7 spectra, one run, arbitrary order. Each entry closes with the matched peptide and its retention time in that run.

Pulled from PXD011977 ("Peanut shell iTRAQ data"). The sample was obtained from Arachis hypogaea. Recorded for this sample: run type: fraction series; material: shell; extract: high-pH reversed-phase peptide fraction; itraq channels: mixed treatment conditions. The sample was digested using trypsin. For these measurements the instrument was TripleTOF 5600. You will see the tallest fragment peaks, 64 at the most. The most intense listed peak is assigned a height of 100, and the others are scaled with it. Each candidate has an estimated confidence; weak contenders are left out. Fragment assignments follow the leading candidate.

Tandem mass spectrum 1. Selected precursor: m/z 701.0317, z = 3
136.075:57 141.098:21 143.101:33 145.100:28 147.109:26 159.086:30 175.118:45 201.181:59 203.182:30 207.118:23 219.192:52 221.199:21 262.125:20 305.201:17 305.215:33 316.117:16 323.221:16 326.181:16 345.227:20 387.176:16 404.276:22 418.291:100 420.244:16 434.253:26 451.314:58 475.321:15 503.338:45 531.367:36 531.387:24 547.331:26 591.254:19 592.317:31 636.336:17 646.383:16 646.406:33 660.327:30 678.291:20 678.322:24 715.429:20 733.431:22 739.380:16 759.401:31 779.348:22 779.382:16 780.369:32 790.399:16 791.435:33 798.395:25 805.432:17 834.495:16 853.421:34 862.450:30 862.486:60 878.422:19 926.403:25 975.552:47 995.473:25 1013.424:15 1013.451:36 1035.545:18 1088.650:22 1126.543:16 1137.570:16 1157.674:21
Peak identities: y1 +R = 175.118; y7 = 779.348; y9 +SF = 1013.451; y10 +L = 1126.543; b1 +(itraq8)-L = 418.291; b2 +L = 531.387; b3 +N(deam) = 646.406; b4 +S = 733.431; b5 +E = 862.486; b6 +L = 975.552; b7 +L = 1088.650; b4-H2O = 715.429; b8-H2O = 1157.674; whole tag = 305.215
Possible peptides:
- (itraq8)-LLN(deam)SELLSFTSAEESR (99%)
Recorded at 45.5 min

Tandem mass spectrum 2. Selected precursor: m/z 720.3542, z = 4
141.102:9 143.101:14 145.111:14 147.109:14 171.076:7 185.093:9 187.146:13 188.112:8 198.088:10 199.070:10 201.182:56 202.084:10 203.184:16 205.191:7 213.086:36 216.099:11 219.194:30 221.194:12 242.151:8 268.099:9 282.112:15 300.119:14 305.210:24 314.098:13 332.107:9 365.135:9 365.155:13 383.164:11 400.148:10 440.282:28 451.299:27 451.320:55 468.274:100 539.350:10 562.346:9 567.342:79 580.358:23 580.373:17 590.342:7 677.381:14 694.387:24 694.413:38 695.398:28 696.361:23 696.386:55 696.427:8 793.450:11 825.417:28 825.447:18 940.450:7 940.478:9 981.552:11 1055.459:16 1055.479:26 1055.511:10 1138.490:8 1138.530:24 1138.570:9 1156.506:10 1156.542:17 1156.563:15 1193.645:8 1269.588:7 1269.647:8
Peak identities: y1 +K(itraq8) = 451.320; y2 +E = 580.358; y3 +N = 694.413; y6 +STV = 981.552; y8 +PD = 1193.645; b1 +(itraq8)-Y = 468.274; b2 +V = 567.342; b3 +E = 696.386; b4 +E = 825.417; b5 +N(deam) = 940.450; b6 +D = 1055.479; b7 +T = 1156.542; y2-H2O = 562.346; y3-NH3 = 677.381; b7-H2O = 1138.530; a1 = 440.282; a2 = 539.350; PD-CO internal = 185.093; QS-H2O internal = 198.088; SN internal = 202.084; PD internal = 213.086; QS internal = 216.099; LQ internal = 242.151; PDS internal = 300.119; N(deam)DT-H2O internal = 314.098; N(deam)DT internal = 332.107; whole tag = 305.210
Possible peptides:
- (itraq8)-YVEEN(deam)DTLQSSNPDSTVNEK(itraq8) (98%)
Recorded at 13.6 min

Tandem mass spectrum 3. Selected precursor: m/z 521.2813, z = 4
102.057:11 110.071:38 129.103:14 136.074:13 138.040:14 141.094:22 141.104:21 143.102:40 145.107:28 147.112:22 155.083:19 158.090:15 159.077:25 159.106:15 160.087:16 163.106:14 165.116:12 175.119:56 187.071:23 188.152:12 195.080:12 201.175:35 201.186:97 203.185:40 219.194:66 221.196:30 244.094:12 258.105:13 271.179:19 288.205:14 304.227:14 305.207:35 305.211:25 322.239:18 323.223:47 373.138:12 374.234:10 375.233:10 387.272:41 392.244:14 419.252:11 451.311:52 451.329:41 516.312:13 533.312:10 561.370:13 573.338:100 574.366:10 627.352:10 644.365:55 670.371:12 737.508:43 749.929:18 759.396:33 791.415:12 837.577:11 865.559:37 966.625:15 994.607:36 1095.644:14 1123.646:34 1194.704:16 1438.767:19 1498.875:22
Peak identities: y1 +R = 175.119; y2 +L = 288.205; y3 +V = 387.272; y4 +E = 516.312; y5 +G = 573.338; y6 +A = 644.365; y7 +N(deam) = 759.396; b1 +(itraq8)-K(itraq8) = 737.508; b2 +Q = 865.559; b3 +E = 994.607; b4 +E = 1123.646; b5 +A = 1194.704; b7 +EN(deam) = 1438.767; y1-NH3 = 158.090; y2-NH3 = 271.179; y6-NH3 = 627.352; a2 = 837.577; a3 = 966.625; AGE internal = 258.105; whole tag = 305.211
Possible peptides:
- (itraq8)-K(itraq8)QEEAEN(deam)AGEVLR (98%)
Recorded at 8.4 min

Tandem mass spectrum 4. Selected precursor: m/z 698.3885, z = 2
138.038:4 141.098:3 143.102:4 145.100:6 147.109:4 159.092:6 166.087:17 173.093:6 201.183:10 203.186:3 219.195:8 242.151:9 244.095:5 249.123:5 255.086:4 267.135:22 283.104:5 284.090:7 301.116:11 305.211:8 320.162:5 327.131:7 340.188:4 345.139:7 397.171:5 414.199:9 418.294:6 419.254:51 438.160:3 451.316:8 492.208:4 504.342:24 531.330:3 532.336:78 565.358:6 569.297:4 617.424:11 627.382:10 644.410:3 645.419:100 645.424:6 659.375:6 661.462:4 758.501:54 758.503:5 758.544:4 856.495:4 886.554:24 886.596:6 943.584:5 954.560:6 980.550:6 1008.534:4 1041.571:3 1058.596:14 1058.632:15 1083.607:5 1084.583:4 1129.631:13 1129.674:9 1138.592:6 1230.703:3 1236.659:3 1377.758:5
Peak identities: y1 +F = 166.087; y2 +T = 267.135; b1 +(itraq8)-N = 419.254; b2 +L = 532.336; b3 +I = 645.424; b4 +L = 758.503; b5 +Q = 886.554; b6 +G = 943.584; b7 +D = 1058.632; b8 +A = 1129.631; b9 +T = 1230.703; y2-H2O = 249.123; y3-H2O = 320.162; y5-H2O = 492.208; b7-NH3 = 1041.571; a2 = 504.342; a3 = 617.424; AT internal = 173.093; LQ internal = 242.151; GDAT internal = 345.139; LQGD internal = 414.199; whole tag = 305.211
Possible peptides:
- (itraq8)-NLILQGDATF (99%)
Recorded at 36.4 min

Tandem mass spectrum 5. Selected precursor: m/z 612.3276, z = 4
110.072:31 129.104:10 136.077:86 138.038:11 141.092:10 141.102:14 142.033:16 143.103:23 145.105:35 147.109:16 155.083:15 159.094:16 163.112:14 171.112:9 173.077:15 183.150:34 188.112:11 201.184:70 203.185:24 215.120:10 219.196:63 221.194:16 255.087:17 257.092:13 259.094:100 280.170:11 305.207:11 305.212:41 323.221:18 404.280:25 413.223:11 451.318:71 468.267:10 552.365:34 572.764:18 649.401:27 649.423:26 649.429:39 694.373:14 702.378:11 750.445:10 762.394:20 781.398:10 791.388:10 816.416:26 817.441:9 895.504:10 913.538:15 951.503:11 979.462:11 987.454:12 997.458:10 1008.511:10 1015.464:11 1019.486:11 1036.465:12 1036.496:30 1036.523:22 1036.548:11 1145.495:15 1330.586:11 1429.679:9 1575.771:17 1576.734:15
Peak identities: y1 +K(itraq8) = 451.318; y2 +T = 552.365; y3 +P = 649.423; y5 +YT = 913.538; b4 = 702.378; b5 +N = 816.416; b6 +Y = 979.462; b7 +G = 1036.496; y5-H2O = 895.504; b7-NH3 = 1019.486; a7 = 1008.511; Imm-Y = 136.077; whole tag = 305.212
Possible peptides:
- (itraq8)-PQGDNYGPISTVYTPTK(itraq8) (99%)
Recorded at 20.2 min

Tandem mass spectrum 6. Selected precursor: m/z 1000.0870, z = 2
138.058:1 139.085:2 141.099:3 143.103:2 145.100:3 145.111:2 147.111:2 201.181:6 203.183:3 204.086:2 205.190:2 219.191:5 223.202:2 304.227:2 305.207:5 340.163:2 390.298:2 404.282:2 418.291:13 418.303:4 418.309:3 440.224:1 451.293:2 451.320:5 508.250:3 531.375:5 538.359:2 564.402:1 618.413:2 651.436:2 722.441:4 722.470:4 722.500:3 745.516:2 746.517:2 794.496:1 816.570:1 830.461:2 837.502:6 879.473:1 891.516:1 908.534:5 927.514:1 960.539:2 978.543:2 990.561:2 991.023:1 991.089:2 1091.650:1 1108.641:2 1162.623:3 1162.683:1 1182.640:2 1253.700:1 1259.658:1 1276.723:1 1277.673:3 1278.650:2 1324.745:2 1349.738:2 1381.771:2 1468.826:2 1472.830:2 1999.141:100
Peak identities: y1 +K(itraq8) = 451.320; y2 +S = 538.359; y3 +L = 651.436; y4 +A = 722.470; y5 +N(deam) = 837.502; y6 +A = 908.534; y8 +SL = 1108.641; y10 +SE = 1324.745; y11 +G = 1381.771; b1 +(itraq8)-L = 418.291; b2 +L = 531.375; b3 +S = 618.413; b6 +GSE = 891.516; b7 +S = 978.543; b9 +LA = 1162.683; b10 +N(deam) = 1277.673; b7-H2O = 960.539; b10-H2O = 1259.658; a1 = 390.298; p-H2O²⁺ = 991.089
Possible peptides:
- (itraq8)-LLSGSESLAN(deam)ALSK(itraq8) (99%)
Recorded at 27.7 min

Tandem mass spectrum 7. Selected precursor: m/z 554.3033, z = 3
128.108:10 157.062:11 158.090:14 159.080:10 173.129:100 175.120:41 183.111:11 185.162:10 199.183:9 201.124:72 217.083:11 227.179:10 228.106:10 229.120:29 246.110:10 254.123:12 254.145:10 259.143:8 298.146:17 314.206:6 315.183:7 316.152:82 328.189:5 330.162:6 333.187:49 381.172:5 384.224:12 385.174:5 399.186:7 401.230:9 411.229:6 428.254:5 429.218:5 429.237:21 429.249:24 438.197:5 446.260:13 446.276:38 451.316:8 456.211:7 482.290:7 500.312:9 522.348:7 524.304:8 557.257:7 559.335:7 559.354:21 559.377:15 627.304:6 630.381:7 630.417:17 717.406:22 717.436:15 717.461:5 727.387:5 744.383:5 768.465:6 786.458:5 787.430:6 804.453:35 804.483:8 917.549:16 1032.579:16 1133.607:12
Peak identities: y1 +R = 175.120; y3 +GT = 333.187; y4 +L = 446.276; y5 +L = 559.354; y6 +A = 630.381; y7 +S = 717.436; y8 +S = 804.453; y9 +L = 917.549; y10 +D = 1032.579; y11 +T = 1133.607; y15²⁺ = 787.430; b2 +SL = 201.124; b3 +D = 316.152; b4 +L = 429.237; b7 +VTD = 744.383; y1-NH3 = 158.090; y2-NH3 = 259.143; y3-H2O = 315.183; y4-H2O = 428.254; y4-NH3 = 429.249; y8-H2O = 786.458; b2-H2O = 183.111; b3-H2O = 298.146; b4-H2O = 411.229; a2 = 173.129; TD internal = 217.083; LD internal = 229.120; SSA internal = 246.110; LVT internal = 314.206; DLV internal = 328.189
Possible peptides:
- SLDLVTDLSSALLGTR (99%)
Recorded at 57.6 min